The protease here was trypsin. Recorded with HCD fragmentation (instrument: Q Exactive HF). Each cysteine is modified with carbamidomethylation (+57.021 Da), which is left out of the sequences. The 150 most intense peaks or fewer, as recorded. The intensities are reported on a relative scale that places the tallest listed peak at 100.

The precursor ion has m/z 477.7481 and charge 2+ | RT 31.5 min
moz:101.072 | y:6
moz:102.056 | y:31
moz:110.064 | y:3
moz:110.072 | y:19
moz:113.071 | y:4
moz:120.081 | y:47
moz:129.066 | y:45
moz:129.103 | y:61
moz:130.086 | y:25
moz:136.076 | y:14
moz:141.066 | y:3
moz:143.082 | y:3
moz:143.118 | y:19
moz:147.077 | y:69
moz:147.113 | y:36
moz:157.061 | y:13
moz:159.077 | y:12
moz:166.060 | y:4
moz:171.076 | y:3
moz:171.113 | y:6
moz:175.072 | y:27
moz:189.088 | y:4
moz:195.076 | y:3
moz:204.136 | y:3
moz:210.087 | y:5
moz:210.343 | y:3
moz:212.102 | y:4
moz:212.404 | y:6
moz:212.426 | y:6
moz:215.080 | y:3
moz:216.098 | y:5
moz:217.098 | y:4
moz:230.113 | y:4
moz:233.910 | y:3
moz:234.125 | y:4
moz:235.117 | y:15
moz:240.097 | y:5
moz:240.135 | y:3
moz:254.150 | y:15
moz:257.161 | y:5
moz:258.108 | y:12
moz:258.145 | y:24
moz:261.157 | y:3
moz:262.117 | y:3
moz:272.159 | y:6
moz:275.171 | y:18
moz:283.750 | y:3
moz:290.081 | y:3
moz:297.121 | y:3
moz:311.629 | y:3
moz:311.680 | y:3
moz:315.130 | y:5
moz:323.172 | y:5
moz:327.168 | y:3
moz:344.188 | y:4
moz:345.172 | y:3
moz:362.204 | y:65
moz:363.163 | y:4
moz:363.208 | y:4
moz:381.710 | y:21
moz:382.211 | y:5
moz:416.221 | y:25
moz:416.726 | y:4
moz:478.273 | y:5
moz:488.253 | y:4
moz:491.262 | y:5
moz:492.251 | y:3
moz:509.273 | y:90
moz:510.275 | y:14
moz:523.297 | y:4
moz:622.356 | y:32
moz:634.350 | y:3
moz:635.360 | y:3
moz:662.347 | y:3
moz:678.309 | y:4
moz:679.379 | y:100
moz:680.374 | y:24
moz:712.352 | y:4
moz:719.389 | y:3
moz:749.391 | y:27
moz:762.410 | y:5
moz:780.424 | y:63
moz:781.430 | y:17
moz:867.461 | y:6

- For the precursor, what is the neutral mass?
  953.482 Da, calculated as (m/z − 1.00728) × 2.

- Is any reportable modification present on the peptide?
  No.

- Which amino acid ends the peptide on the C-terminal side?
  Residue: lysine (K).

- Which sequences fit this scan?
  #1 SSTGLFSQK - 0.99

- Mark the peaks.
  101.072 imm Q, 120.081 imm F, 129.103 y1-H2O, 130.086 y1-NH3, 141.066 internal TG-H2O, 143.118 internal GL-CO, 147.077 a2, 147.113 y1, 157.061 b2-H2O, 159.077 internal TG, 171.076 internal ST-H2O, 171.113 internal GL, 175.072 b2, 189.088 internal ST, 216.098 internal SQ, 254.150 internal TGL-H2O, 257.161 y2-H2O, 258.108 b3-H2O, 258.145 y2-NH3, 272.159 internal TGL, 275.171 y2, 311.680 y5 2+, 315.130 b4-H2O, 362.204 y3, 363.208 y3 iso1, 381.710 y7-H2O 2+, 382.211 y7-H2O 2+ iso1, 491.262 y4-H2O, 492.251 y4-NH3, 509.273 y4, 510.275 y4 iso1, 622.356 y5, 662.347 y6-NH3, 679.379 y6, 762.410 y7-H2O, 780.424 y7, 781.430 y7 iso1, 867.461 y8